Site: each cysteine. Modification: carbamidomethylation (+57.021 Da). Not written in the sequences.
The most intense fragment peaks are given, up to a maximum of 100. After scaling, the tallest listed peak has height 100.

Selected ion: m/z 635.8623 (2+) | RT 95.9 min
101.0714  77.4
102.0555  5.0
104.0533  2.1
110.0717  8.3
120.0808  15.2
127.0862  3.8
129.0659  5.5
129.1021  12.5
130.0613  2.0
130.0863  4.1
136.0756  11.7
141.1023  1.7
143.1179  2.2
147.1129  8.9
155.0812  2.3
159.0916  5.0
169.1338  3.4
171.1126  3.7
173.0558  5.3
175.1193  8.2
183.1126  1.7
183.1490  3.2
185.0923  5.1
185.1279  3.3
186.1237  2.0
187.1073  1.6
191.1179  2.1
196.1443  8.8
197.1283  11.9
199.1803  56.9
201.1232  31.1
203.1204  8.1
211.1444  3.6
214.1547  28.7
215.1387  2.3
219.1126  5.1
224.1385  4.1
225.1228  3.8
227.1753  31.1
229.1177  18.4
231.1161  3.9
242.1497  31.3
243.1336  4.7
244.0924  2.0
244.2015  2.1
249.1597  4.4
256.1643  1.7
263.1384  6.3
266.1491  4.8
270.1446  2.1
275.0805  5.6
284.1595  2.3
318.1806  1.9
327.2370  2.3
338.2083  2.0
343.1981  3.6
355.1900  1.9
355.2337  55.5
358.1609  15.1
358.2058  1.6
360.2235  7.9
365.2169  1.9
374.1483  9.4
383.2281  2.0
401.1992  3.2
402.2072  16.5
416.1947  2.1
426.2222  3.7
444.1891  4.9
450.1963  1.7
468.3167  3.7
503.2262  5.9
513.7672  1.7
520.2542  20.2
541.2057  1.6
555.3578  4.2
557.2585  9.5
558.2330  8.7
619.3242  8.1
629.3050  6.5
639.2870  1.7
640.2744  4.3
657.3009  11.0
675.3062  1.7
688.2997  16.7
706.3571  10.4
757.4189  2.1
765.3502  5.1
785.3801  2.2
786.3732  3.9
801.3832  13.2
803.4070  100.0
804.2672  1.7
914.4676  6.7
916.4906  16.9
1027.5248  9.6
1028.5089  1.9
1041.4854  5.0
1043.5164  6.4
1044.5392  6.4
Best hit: LLQLPSVCNVK (near certain)
Chemical formula: C56H99N15O16S
Theoretical neutral mass: 1269.7115 Da
Explained intensity: 62%
Bond coverage: 8 of 10
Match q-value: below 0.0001
Neutral mass: 1269.710 Da
Annotation:
  101.0714 Q immonium
  129.1021 y1-H2O
  130.0863 y1-NH3
  147.1129 y1
  183.1490 LP-CO internal
  185.0923 PS internal
  187.1073 SV internal
  199.1803 a2
  211.1444 LP internal
  214.1547 LQ-CO internal
  227.1753 b2
  242.1497 LQ internal
  266.1491 PSV-H2O internal
  275.0805 CN internal
  284.1595 PSV internal
  327.2370 a3
  338.2083 b3-NH3
  343.1981 y3-NH3
  355.2337 b3
  360.2235 y3
  374.1483 VCN internal
  402.2072 y7^2
  444.1891 PSVC internal
  468.3167 b4
  503.2262 y4-NH3
  520.2542 y4
  558.2330 PSVCN internal
  619.3242 y5
  657.3009 PSVCNV internal
  706.3571 y6
  786.3732 y7-NH3
  803.4070 y7
  916.4906 y8
  1027.5248 y9-NH3
Probable co-eluting peptide: DLELLMMHNR, charge 2, m/z 636.31; its peaks: y1 175.1193, b2 229.1177, b3 358.1609, y3 426.2222, y4 557.2585, y5 688.2997, y6 801.3832, y7 914.4676, y8 1043.5164

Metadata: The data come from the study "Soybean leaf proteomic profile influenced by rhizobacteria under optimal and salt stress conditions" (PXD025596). Organism: Glycine max. Conditions of this sample: material: leaf; setting: growth chamber, vermiculite; time: 28 days after planting. Proteolytic enzyme: trypsin. What were the spectra measured on? Q Exactive HF.